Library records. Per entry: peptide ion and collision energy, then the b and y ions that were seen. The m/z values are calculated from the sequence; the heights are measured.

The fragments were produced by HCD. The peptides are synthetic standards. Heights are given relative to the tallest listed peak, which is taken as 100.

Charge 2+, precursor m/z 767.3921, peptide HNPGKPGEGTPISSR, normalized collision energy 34
[
252.109|93 [b2]
559.320|7 [y5]
641.841|20 [y13(2+)]
1000.506|83 [y10]
1282.675|100 [y13]
]

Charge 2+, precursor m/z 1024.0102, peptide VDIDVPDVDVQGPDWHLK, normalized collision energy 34
[
147.113|5 [y1]
215.103|79 [b2]
260.197|8 [y2]
328.187|22 [b3]
397.256|21 [y3]
443.214|96 [b4]
542.282|7 [b5]
583.335|33 [y4]
753.373|10 [y13(2+)]
754.362|5 [b7]
795.415|19 [y6]
802.907|2 [y14(2+)]
852.436|54 [y7]
853.430|23 [b8]
980.495|9 [y8]
1079.563|29 [y9]
1194.590|17 [y10]
1195.584|18 [b11]
1293.659|18 [y11]
1408.686|11 [y12]
1505.738|100 [y13]
1604.807|5 [y14]
1719.834|3 [y15]
]

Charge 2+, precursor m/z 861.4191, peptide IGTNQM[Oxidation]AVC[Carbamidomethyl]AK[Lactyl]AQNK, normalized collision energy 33
[
147.113|60 [y1]
171.113|19 [b2]
261.156|72 [y2]
272.160|23 [b3]
386.203|23 [b4]
389.214|41 [y3]
460.251|100 [y4]
514.262|54 [b5]
660.367|75 [y5]
731.405|64 [y6]
]

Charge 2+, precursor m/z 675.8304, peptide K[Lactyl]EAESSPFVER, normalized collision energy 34
[
175.119|47 [y1]
304.162|4 [y2]
330.166|32 [b2]
401.203|22 [b3]
647.351|26 [y5]
734.383|18 [y6]
821.415|37 [y7]
950.458|33 [y8]
1021.495|100 [y9]
1150.537|19 [y10]
]

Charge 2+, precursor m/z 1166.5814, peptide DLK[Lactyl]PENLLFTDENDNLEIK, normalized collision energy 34
[
147.113|26 [y1]
229.118|23 [b2]
260.197|26 [y2]
389.239|12 [y3]
429.234|100 [b3]
502.324|13 [y4]
526.287|11 [b4]
616.366|32 [y5]
655.330|6 [b5]
731.393|11 [y6]
845.436|18 [y7]
882.457|11 [b7]
974.479|30 [y8]
1089.506|34 [y9]
1142.609|18 [b9]
1190.554|65 [y10]
1337.622|78 [y11]
1450.706|59 [y12]
1563.790|13 [y13]
1677.833|9 [y14]
1903.928|22 [y16]
]

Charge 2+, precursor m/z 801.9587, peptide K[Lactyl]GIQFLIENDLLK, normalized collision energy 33
[
147.113|19 [y1]
258.145|79 [b2]
260.197|15 [y2]
371.229|100 [b3]
373.281|12 [y3]
488.308|9 [y4]
499.287|19 [b4]
602.351|23 [y5]
646.356|12 [b5]
731.393|37 [y6]
759.440|5 [b6]
844.477|44 [y7]
872.524|3 [b7]
957.562|46 [y8]
1104.630|61 [y9]
1230.636|3 [b10]
1232.688|33 [y10]
1345.773|8 [y11]
1402.794|15 [y12]
]

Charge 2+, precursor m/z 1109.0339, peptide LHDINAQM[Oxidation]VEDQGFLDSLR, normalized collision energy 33
[
175.119|29 [y1]
251.150|70 [b2]
288.203|10 [y2]
366.177|100 [b3]
375.235|48 [y3]
479.261|21 [b4]
490.262|15 [y4]
593.304|20 [b5]
603.346|5 [y5]
664.341|20 [b6]
792.400|11 [b7]
807.436|16 [y7]
935.495|39 [y8]
939.435|8 [b8]
1050.521|22 [y9]
1052.492|7 [y18(2+)]
1179.564|35 [y10]
1278.632|28 [y11]
1425.668|7 [y12]
1553.726|5 [y13]
1624.764|8 [y14]
1738.807|14 [y15]
1966.917|8 [y17]
]